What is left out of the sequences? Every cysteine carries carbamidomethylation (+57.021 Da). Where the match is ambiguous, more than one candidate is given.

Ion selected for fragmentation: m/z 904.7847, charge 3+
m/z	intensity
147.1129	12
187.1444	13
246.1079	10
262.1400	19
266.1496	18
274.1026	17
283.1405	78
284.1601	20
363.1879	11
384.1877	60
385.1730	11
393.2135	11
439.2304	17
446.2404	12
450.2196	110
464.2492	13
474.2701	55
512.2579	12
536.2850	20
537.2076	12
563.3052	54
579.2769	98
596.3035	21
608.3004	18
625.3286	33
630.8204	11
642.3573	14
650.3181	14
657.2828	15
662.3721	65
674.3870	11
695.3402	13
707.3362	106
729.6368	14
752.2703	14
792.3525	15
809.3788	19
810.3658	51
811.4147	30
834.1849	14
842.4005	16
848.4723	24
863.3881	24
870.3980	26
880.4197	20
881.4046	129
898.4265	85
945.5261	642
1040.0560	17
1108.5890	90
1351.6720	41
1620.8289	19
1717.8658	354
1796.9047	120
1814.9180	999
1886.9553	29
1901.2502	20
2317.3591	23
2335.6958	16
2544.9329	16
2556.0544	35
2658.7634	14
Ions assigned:
- 147.1129: y1 +K
- 262.1400: y2 +D
- 363.1879: y3 +T
- 450.2196: y4 +S
- 563.3052: y5 +L
- 662.3721: y6 +V
- 848.4723: y8 +SV
- 945.5261: y9 +P
- 1108.5890: y10 +Y
- 1351.6720: y12 +DQ
- 1717.8658: y16
- 1814.9180: y17 +P
- 274.1026: b3 +DAS
- 657.2828: b7
- 898.4265: b10 +GLA
- 1796.9047: y17-H2O
- 809.3788: b9-H2O
- 810.3658: b9-NH3
- 880.4197: b10-H2O
- 881.4046: b10-NH3
- 246.1079: a3
- 266.1496: internal-APP
- 283.1405: internal-PAN
- 284.1601: internal-PSV
- 384.1877: internal-PANT
- 385.1730: internal-PTAD
- 393.2135: internal-PPPT
- 464.2492: internal-PPPTA
- 579.2769: internal-PPPTAD
Peptide call: DASPANTGLAPPPTADQYPSVVLSTDK, 99%
Formula: C118H186N30O43
Explained intensity: 82%
Bonds covered: 14 of 26
Protein match: HECT domain E3 ubiquitin protein ligase 4 (Hectd4, E9Q2E4)
Location: 3067-3093
Species: Mus musculus
Precursor neutral mass: 2711.332 Da
Order not fixed by the main ion series: D1-S3, P4-T7, G8-A10, P12-A15, D16-Q17, S20-V21

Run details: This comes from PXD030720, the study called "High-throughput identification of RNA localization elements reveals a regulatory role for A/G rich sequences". Origin (species): Mus musculus. The proteins underwent trypsin digestion. MS instrument: Q Exactive HF. Fragments with a clear isotope pattern were recalculated as singly charged ions.